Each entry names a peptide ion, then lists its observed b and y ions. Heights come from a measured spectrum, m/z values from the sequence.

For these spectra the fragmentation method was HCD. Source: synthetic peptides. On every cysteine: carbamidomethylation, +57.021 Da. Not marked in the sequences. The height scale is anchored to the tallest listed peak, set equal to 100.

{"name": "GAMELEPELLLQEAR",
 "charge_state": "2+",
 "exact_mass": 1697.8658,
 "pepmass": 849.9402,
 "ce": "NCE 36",
 "mzs": [129.066,175.119,246.156,260.106,375.199,389.149,502.233,503.257,534.806,616.341,631.276,729.425,842.509,971.552,1068.605,1197.647,1310.731,1439.774],
 "intensities": [1,4,9,8,3,8,2,5,2,8,1,6,10,4,100,19,9,2],
 "annotation": ["b_2","y_1","y_2","b_3","y_3","b_4","b_5","y_4","y_9++","y_5","b_6","y_6","y_7","y_8","y_9","y_10","y_11","y_12"]}

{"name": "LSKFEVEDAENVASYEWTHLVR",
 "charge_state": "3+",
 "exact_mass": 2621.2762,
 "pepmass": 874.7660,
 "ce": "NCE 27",
 "mzs": [175.119,387.271,476.287,524.330,605.329,625.378,631.320,631.799,680.854,704.398,737.875,811.457,837.915,940.500,959.950,1009.484,1019.504,1074.006,1103.563,1147.540,1190.595,1211.587,1255.103,1261.632,1361.658],
 "intensities": [34,19,19,23,21,27,29,22,20,18,19,28,18,43,56,42,23,28,45,57,100,19,26,81,18],
 "annotation": ["y_1","y_3","b_4","y_4","b_5","y_5","y_10++","b_11++","y_11++","b_6","y_12++","y_6","y_14++","y_7","y_16++","y_17++","b_9","y_18++","y_8","y_19++","y_9","y_20++","y_21++","y_10","b_12"]}

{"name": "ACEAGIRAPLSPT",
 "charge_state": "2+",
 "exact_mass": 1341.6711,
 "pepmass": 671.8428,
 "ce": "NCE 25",
 "mzs": [120.066,217.118,232.075,304.150,361.118,379.684,415.203,417.234,432.155,463.729,489.176,514.287,520.271,556.309,563.787,585.324,602.260,612.314,636.324,741.425,758.361,829.398,854.509,911.531,926.451,982.568,1039.535,1111.611,1126.567],
 "intensities": [1,100,18,20,10,1,1,1,4,1,2,7,1,1,5,4,2,3,1,9,7,9,3,13,1,10,17,13,55],
 "annotation": ["y_1","y_2","b_2","y_3","b_3","b_7++","b_8++","y_4","b_4","b_9++","b_5","y_5","b_10++","y_11++","b_11++","y_6","b_6","b_12++","y_12++","y_7","b_7","b_8","y_8","y_9","b_9","y_10","b_10","y_11","b_11"]}

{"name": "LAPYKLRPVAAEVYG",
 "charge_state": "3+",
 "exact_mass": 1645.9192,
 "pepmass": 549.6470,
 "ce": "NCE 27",
 "mzs": [185.128,239.103,282.181,338.171,445.245,519.827,555.345,573.340,590.864,655.385,686.424,704.919,731.906,786.451,842.525,1309.763],
 "intensities": [11,58,2,1,1,1,2,1,5,100,1,91,3,2,1,7],
 "annotation": ["b_2","y_2","b_3","y_3","b_4","b_9++","b_10++","b_5","b_11++","b_12++","b_6","b_13++","y_13++","b_14++","b_7","b_12"]}